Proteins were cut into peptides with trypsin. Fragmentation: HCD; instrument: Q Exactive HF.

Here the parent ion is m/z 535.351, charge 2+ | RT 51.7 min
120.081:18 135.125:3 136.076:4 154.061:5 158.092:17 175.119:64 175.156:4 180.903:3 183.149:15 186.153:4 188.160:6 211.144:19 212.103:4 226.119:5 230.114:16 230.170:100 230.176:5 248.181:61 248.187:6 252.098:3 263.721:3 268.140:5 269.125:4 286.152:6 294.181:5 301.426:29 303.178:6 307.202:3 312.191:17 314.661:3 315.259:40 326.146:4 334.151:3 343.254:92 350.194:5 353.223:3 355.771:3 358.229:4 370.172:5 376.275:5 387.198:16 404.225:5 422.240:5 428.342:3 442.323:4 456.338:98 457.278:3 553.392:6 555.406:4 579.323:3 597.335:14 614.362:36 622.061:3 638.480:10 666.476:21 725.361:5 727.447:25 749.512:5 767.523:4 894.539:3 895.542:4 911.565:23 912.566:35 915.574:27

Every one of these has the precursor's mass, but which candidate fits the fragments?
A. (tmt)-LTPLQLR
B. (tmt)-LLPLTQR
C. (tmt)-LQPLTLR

B - (tmt)-LLPLTQR. Tally of matched b and y ions: 3 for A, 10 for B and 3 for C.

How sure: probable
Could also be: (tmt)-ILPITQR - unlikely
Annotated peaks for the first candidate: y1 175.119 | y2 303.178 | y3 404.225 | y5 614.362 | y6 727.447 | b1 343.254 | b2 456.338 | b3 553.392 | b4 666.476 | b5 767.523 | y1-NH3 158.092 | y2-NH3 286.152 | y3-NH3 387.198 | y5-NH3 597.335 | b5-H2O 749.512 | a1 315.259 | a2 428.342 | a4 638.480 | int LP-CO 183.149 | int LP 211.144 | int TQ-H2O 212.103 | int TQ 230.114 | int PLT-H2O 294.181 | int PLT 312.191 | intact tag 230.170